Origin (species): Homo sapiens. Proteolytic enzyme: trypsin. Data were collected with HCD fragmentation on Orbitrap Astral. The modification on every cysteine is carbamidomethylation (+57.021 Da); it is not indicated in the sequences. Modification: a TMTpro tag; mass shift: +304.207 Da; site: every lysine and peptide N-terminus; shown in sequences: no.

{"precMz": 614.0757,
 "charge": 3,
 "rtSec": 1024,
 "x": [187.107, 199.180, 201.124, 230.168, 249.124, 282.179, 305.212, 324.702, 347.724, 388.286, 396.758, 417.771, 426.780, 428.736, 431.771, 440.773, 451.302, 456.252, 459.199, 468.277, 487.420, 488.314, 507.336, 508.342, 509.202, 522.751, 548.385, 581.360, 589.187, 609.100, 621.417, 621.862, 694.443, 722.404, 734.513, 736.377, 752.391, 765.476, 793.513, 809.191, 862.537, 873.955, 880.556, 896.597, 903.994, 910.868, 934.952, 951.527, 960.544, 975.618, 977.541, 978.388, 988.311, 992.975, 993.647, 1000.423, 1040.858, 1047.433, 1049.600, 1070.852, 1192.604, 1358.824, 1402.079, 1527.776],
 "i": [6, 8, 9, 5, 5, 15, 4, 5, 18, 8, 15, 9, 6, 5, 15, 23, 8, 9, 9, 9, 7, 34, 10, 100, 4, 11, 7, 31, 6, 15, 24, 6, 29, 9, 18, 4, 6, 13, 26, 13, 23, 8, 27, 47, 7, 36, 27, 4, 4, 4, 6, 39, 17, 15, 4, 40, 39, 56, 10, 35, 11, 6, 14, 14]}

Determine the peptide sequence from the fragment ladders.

Precursor m/z = 614.0757, charge = 3+, neutral mass = 1839.205 Da.

The y ions, taken from the C-terminus, build up from water plus a proton (19.018):
y2 508.342: +489.324 = a gap that could be G + K(+304.21)
y3 621.417: +113.075 = L/I
y4 734.513: +113.096 = L/I
Step from the last y ion to MH+: 1105.70 = unidentified residues

Start at 1.007 (a proton) and follow the b series from the N-terminus:
b1 468.277: +467.270 = Y with the terminal +304.21
b2 581.360: +113.083 = L/I
b3 694.443: +113.083 = L/I
b4 793.513: +99.070 = V
b5 880.556: +87.043 = S
b6 993.647: +113.091 = L/I

Across the two ladders, b 993.647 to the complement of y 734.513: 113.06 = L/I

Combined: YLLVSLLLL<gap 489.324>. These steps give only the mass of each gap. Mass does not tell L from I, so L stands for either.

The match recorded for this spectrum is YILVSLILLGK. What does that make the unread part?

489.324 Da is GK(+304.21), whose residues add up to 489.324.
Whole peptide: calculated 1839.209 Da, measured 1839.205.

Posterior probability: 99%
Annotation: 305.212 intact tag; 468.277 b1+; 508.342 y2+; 581.360 b2+; 621.417 y3+; 694.443 b3+; 734.513 y4+; 793.513 b4+; 862.537 b5-H2O+; 880.556 b5+; 975.618 b6-H2O+; 993.647 b6+